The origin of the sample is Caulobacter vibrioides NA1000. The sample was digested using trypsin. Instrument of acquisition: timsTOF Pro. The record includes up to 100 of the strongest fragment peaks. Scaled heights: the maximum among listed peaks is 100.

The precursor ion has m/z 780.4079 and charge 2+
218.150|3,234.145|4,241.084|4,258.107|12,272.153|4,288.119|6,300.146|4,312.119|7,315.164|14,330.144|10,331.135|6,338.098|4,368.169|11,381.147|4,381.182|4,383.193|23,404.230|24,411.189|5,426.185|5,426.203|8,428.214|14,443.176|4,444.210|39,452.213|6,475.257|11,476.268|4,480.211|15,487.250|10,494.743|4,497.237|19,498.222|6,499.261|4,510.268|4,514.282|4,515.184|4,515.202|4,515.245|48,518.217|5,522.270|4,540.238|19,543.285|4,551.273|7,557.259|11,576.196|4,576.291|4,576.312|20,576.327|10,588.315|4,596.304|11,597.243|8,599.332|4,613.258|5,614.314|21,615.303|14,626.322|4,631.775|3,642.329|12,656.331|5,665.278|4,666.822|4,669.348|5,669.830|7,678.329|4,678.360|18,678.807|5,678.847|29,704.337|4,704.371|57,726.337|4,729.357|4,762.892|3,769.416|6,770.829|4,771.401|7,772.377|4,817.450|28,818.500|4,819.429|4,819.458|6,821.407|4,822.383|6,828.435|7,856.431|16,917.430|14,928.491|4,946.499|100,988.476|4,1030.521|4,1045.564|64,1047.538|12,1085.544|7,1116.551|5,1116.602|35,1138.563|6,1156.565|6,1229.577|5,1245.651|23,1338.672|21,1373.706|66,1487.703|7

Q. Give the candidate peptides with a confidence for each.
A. SVQEAVELQTAWAK
Probability: 0.99

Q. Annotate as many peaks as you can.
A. y(2) = 218.15 | internal-QE = 258.11 | b(3) = 315.16 | y(3) = 404.23 | b(4)-H2O = 426.20 | internal-VQEA = 428.21 | b(4) = 444.21 | y(4) = 475.26 | a(5) = 487.25 | b(5)-H2O = 497.24 | b(5)-NH3 = 498.22 | y(9)-H2O²⁺ = 514.28 | b(5) = 515.25 | y(5) = 576.31 | b(6)-H2O = 596.30 | b(6) = 614.31 | y(12)-H2O²⁺ = 678.36 | y(12)-NH3²⁺ = 678.85 | y(6) = 704.37 | b(7)-NH3 = 726.34 | precursor-H2O²⁺ = 771.40 | y(7) = 817.45 | b(8) = 856.43 | y(8)-H2O = 928.49 | y(8) = 946.50 | y(9) = 1045.56 | b(10) = 1085.54 | y(10) = 1116.60 | b(11)-H2O = 1138.56 | b(11) = 1156.57 | y(11) = 1245.65 | y(12) = 1373.71

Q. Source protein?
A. PHB granule-associated protein, phasin2 (CCNA_02242, A0A0H3CBK2), residues 88 to 101.